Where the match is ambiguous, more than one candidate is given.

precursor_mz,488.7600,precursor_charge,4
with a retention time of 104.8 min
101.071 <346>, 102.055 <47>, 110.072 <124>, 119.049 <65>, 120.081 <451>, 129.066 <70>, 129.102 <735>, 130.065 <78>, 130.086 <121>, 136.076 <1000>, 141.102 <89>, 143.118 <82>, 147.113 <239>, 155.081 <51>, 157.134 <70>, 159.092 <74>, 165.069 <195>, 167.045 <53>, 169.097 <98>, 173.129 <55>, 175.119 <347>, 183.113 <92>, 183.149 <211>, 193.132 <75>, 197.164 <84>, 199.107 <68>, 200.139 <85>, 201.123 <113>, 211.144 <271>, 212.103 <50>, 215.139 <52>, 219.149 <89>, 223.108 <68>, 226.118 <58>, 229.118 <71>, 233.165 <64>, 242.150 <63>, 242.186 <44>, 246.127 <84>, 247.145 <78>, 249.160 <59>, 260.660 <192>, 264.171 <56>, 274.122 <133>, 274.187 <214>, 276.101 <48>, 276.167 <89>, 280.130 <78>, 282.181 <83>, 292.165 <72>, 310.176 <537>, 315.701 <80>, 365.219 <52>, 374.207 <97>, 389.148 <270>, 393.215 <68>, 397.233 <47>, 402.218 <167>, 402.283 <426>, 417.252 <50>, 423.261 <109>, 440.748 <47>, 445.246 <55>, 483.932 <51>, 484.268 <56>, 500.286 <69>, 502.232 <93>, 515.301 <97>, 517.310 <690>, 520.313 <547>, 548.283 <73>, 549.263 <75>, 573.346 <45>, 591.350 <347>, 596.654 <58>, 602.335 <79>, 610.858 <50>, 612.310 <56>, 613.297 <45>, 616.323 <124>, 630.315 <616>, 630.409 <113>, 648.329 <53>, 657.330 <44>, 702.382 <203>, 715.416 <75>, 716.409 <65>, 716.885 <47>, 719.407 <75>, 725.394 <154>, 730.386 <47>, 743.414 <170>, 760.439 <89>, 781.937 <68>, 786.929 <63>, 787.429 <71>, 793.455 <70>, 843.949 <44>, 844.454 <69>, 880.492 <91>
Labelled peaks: imm(Y) (136.076), y4 (517.310), y3 (402.283), y1 (175.119), imm(Q) (101.071), y2 (274.187), y12 2+ (725.394), y7 (880.492), y5 2+ (315.701), y3-NH3 2+ (193.132), y6 (793.455), y4-NH3 (500.286), y13 2+ (781.937), y12 3+ isotope (484.268), y12 3+ (483.932), b2-CH4SO (212.103), y10 2+ (610.858), b2 (276.101), y12-NH3 2+ (716.885), y7 2+ (440.748), y6 2+ (397.233)
Proposed peptide: M[Oxidation]QNLNDRLASYLDKVR, good
Modifications: oxidation on M1 | Calculated mass: 1950.9945 Da | Error: +8.4 ppm | Measured neutral mass: 1951.011 Da | Order not fixed by the main ion series: M1-Q2, N5-D6, R7-A9

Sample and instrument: Sample origin: Homo sapiens. Recorded for this sample: material: peripheral blood mononuclear cells; treatment: inflammatory stimulation plus dexamethasone; extract: cytoplasmic proteins. Fragmentation was carried out by HCD.